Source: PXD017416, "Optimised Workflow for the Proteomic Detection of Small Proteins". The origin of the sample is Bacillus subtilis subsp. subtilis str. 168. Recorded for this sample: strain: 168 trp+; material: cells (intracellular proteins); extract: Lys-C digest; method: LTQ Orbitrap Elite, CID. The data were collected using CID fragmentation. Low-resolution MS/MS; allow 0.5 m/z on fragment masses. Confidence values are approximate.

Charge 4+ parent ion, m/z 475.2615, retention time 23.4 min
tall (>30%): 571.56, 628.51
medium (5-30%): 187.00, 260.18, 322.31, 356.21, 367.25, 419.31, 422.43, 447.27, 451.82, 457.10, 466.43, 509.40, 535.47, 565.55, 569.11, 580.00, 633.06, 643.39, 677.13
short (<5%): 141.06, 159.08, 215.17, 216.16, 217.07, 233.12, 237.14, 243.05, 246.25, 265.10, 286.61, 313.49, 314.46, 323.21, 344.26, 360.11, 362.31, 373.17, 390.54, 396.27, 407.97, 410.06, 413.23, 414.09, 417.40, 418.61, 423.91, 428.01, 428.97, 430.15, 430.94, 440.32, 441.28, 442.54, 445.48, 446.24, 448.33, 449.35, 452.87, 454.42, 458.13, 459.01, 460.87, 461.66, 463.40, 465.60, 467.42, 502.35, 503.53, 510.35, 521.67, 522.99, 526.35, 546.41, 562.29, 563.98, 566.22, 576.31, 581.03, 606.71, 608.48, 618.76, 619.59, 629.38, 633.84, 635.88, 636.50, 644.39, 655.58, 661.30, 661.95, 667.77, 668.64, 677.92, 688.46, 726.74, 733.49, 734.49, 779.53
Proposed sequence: GEWVRGARLTEPVSNVK (very strong)
Calculated mass: 1897.0170 Da
Cleavages seen: 4 of 16
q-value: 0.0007
Annotation: [(187.00, "b2"), (322.31, "y6++"), (419.31, "b11+++"), (447.27, "y4"), (448.33, "y4 isotope"), (546.41, "y5"), (565.55, "y15-H2O+++"), (571.56, "y15+++ or y10++"), (628.51, "b11++ or b5"), (643.39, "y6"), (644.39, "y6 isotope"), (677.13, "b12++")]